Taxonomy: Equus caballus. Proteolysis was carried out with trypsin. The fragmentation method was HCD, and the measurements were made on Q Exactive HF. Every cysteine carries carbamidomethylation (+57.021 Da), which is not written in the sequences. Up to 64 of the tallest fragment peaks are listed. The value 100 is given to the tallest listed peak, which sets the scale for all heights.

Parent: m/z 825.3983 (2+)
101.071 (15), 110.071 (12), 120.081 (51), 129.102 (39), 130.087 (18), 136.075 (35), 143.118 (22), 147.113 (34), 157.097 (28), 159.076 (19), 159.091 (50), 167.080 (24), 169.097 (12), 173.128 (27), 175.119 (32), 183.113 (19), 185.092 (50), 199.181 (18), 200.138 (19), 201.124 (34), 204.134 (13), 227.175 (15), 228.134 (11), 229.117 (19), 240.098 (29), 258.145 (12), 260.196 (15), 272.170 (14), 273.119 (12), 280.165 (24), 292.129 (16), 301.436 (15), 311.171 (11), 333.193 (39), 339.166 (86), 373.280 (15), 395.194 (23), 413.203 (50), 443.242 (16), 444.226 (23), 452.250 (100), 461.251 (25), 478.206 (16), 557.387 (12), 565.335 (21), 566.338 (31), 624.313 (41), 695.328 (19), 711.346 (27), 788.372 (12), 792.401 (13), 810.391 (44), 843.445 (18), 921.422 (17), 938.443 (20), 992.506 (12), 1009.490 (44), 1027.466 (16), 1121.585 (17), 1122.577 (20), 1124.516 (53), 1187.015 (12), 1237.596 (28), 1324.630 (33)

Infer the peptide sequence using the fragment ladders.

A precursor at m/z 825.3983 with charge 2+ means a neutral mass of 1648.782 Da.

Here is the y series, read from the C-terminus and starting from water plus a proton (19.018):
y1 147.113: +128.095 = K
y2 333.193: +186.080 = W
y3 461.251: +128.058 = Q
y4 624.313: +163.062 = Y
y5 810.391: +186.078 = W
y6 938.443: +128.052 = Q
y7 1009.490: +71.047 = A
y8 1124.516: +115.026 = D
y9 1237.596: +113.080 = L/I
y10 1324.630: +87.034 = S
From the end of the y ladder to the whole peptide (MH+): 325.16 = an unassigned stretch

b ladder from the N-terminus, baseline proton = 1.007:
b2 229.117: +228.110 = possibly D + L/I, or E + V, or M + P (order not shown)
b4 413.203: +184.086 = possibly P + S (order not shown)

From b 229.117, y 1324.630 and the neutral mass: 97.05 = P

Partial sequence: [gap 228.110]PSLDAQWYQWK. I and L are not distinguished.

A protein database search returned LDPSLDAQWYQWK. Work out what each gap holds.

228.110 = LD (calculated 228.111)
Its calculated mass is 1648.789 Da, and the precursor gives 1648.782.

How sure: 99%
Interpreted peaks:
- 101.07: imm Q
- 129.10: y(1)-H2O
- 130.09: y(1)-NH3
- 136.08: imm Y
- 147.11: y(1)
- 159.09: imm W
- 201.12: a(2)
- 229.12: b(2)
- 333.19: y(2)
- 395.19: b(4)-H2O
- 413.20: b(4)
- 443.24: y(3)-H2O
- 444.23: y(3)-NH3
- 461.25: y(3)
- 478.21: internal-QWY
- 624.31: y(4)
- 711.35: y(11)²⁺
- 810.39: y(5)
- 921.42: y(6)-NH3
- 938.44: y(6)
- 1009.49: y(7)
- 1124.52: y(8)
- 1237.60: y(9)
- 1324.63: y(10)